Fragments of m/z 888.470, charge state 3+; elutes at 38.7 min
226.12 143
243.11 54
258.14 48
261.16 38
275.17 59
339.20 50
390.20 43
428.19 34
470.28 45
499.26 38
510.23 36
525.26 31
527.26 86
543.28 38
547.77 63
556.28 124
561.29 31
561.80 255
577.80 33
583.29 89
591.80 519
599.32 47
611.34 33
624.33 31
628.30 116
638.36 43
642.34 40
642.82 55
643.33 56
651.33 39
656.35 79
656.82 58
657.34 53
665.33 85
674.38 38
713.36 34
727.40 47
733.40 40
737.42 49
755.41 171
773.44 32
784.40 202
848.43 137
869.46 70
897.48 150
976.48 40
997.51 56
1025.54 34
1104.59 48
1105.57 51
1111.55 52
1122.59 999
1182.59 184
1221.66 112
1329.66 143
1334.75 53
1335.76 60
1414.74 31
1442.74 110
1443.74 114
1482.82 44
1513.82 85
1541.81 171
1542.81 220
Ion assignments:
* 275.17 = y(2) +QK
* 390.20 = y(3) +D
* 527.26 = y(4) +H
* 628.30 = y(5) +T
* 784.40 = y(7) +GV
* 897.48 = y(8) +I
* 1025.54 = y(9) +Q
* 1122.59 = y(10) +P
* 561.80 = y(10)²⁺
* 1221.66 = y(11) +V
* 611.34 = y(11)²⁺
* 1334.75 = y(12) +L
* 470.28 = b(4)
* 997.51 = b(9)
* 499.26 = b(9)²⁺
* 1111.55 = b(10) +N
* 556.28 = b(10)²⁺
* 1182.59 = b(11) +A
* 591.80 = b(11)²⁺
* 1329.66 = b(12) +F
* 665.33 = b(12)²⁺
* 1442.74 = b(13) +L
* 1541.81 = b(14) +V
* 258.14 = y(2)-NH3
* 510.23 = y(4)-NH3
* 1104.59 = y(10)-H2O
* 1105.57 = y(10)-NH3
* 547.77 = b(10)-NH3²⁺
* 583.29 = b(11)-NH3²⁺
* 656.82 = b(12)-NH3²⁺
* 713.36 = b(13)-NH3²⁺
* 1414.74 = a(13)
* 1513.82 = a(14)
* 226.12 = internal-PQ
* 261.16 = internal-FL
* 339.20 = internal-PQI
* 1335.76 = y(12)+i
* 1443.74 = b(13)+i
* 1542.81 = b(14)+i
Top hit: ARIEQGVNENAFLVPQIGVTHDQK
Estimated confidence: 0.99
Modifications: none
Chemical formula: C116H187N35O37
Theoretical neutral mass: 2662.3827 Da
Intensity explained: 78%
Cleavages seen: 14 of 23
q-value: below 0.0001
Source protein: Efflux RND transporter periplasmic adaptor subunit (C5615_05630, A0A2S8J0W5)
Measured neutral mass: 2662.388 Da
Residues whose order the peaks leave open: A1-E4, Q5-E9, G18-V19, Q23-K24

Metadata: Species sampled: Burkholderia sp. H5.7(2011). Experimental condition: strain: SRS-46; genome: SAMN08567954; material: cells; treatment: untreated (no uranium); dose: 0 µM uranium; time: 1 day; medium: 4 M medium with 0.04% yeast extract. Proteins were proteolysed with trypsin. The data come from Q Exactive.